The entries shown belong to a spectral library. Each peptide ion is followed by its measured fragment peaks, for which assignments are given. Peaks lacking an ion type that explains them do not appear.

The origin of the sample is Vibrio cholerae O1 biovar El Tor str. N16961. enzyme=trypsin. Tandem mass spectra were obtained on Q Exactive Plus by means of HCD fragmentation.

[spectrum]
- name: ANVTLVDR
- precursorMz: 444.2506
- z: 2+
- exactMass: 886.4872
mass	Rel. Int.	Ion
169.06	20	b2-NH3
175.12	45	y1
186.09	78	b2
273.12	13	y2-NH3
389.21	20	y3
502.30	58	y4
603.34	100	y5
702.41	46	y6
Est. probability: 0.99